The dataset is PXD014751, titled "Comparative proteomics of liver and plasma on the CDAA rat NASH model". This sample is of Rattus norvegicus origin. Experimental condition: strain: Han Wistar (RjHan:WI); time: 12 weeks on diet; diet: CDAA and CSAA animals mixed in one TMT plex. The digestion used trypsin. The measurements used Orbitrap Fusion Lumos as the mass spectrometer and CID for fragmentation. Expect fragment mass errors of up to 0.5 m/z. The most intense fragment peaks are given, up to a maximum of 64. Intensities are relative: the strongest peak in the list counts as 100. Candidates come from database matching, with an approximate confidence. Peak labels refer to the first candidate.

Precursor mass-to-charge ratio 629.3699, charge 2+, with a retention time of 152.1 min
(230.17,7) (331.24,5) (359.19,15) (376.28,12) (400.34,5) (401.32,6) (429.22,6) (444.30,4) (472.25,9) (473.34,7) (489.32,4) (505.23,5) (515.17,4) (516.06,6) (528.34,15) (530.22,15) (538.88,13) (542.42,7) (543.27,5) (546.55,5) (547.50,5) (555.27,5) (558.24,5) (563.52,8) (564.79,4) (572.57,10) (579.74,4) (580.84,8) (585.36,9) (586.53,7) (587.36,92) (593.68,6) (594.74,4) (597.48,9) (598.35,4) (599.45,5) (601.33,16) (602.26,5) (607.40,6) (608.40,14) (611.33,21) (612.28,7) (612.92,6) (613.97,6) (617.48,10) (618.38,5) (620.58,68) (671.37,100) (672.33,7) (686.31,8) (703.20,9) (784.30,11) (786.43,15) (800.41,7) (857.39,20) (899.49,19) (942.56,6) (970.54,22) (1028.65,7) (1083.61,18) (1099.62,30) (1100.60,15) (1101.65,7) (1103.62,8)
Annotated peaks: [(401.32, "y3 +ILR"), (671.37, "y6 +VNG"), (786.43, "y7 +D"), (899.49, "y8 +I"), (359.19, "b1 +[TMT6plex]-E"), (472.25, "b2 +I"), (587.36, "b3 +D"), (686.31, "b4 +V"), (800.41, "b5 +N"), (857.39, "b6 +G"), (970.54, "b7 +I"), (1083.61, "b8 +L"), (555.27, "y5-NH3"), (331.24, "a1"), (444.30, "a2"), (942.56, "a7"), (620.58, "p-H2O^2"), (672.33, "y6 isotope")]
Possible identities:
1. [TMT6plex]-EIDVNGILR, probability 99%
Elemental formula: C52[13C]4H97N14[15N]O17
Error: -3.1 ppm
Protein: Endoplasmic reticulum chaperone BiP (Hspa5, P06761)
Position in protein: 502-510
Taxon: Rattus norvegicus
Neutral mass: 1256.725 Da
Cleavage: one end was not made by the enzyme